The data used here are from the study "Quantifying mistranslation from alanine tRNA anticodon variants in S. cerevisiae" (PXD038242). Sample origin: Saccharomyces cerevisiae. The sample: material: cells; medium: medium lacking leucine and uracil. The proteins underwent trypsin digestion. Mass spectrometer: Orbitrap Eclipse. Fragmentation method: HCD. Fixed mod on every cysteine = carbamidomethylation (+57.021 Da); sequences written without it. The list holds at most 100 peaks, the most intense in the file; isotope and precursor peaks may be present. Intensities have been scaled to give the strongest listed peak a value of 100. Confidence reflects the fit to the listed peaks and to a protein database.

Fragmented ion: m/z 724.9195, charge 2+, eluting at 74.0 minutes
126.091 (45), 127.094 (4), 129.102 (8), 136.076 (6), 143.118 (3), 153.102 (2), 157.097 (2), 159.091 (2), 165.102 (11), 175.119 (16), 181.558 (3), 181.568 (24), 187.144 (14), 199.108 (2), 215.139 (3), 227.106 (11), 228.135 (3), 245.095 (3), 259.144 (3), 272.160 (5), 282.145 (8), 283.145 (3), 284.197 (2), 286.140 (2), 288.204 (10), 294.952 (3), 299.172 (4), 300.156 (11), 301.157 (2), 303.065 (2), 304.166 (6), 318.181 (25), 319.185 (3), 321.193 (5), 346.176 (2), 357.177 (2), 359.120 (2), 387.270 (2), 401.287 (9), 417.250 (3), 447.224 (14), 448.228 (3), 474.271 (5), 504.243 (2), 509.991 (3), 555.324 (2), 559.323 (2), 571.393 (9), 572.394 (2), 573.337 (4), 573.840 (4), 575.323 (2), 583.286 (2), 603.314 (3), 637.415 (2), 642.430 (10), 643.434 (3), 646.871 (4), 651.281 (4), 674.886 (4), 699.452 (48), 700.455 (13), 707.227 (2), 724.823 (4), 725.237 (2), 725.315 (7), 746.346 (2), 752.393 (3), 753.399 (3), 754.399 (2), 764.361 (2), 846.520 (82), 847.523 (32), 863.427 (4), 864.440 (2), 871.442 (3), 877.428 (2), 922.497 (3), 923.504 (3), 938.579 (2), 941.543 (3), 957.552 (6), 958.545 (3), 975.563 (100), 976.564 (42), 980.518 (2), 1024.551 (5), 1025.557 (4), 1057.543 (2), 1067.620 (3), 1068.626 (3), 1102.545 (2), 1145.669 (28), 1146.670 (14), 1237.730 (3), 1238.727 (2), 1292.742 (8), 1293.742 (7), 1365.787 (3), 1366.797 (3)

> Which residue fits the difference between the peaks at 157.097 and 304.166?
Gap of 147.069 observed, consistent with residue mass 147.068 for phenylalanine (F).

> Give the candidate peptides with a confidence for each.
GVFK(+42.01)EFGAK(+42.01)IIR (prob. 90%)

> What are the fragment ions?
y1 +R at 175.12 | y2 +I at 288.20 | y3 +I at 401.29 | y4 +K(+42.01) at 571.39 | y5 +A at 642.43 | y6 +G at 699.45 | y7 +F at 846.52 | y8 +E at 975.56 | y9 +K(+42.01) at 1145.67 | y9++ at 573.34 | y10 +F at 1292.74 | y10++ at 646.87 | b2 +GV at 157.10 | b3 +F at 304.17 | b4 +K(+42.01) at 474.27 | b5 +E at 603.31 | y8-H2O at 957.55 | a2 at 129.10 | a5 at 575.32 | internal-K(+42.01)E-CO at 272.16 | internal-K(+42.01)E-H2O at 282.15 | internal-K(+42.01)I at 284.20 | internal-GAK(+42.01) at 299.17 | internal-K(+42.01)E at 300.16 | internal-FK(+42.01) at 318.18 | internal-VFK(+42.01) at 417.25 | internal-FK(+42.01)E at 447.22 | internal-K(+42.01)EFG at 504.24 | K(ac)-NH3 immonium at 126.09 | K(ac) immonium at 143.12 | K(ac)-NH3 immonium M+1 at 127.09 | internal-K(+42.01)E M+1 at 301.16 | internal-FK(+42.01) M+1 at 319.19 | internal-FK(+42.01)E M+1 at 448.23 | y4 M+1 at 572.39 | y9++ M+1 at 573.84 | y5 M+1 at 643.43 | y6 M+1 at 700.46 | y7 M+1 at 847.52 | y8 M+1 at 976.56 | y9 M+1 at 1146.67 | y10 M+1 at 1293.74

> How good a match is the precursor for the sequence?
We calculate m/z 724.9166, so the error is +3.9 ppm.

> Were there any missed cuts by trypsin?
No, none.

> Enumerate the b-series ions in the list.
b2, b3, b4 and b5.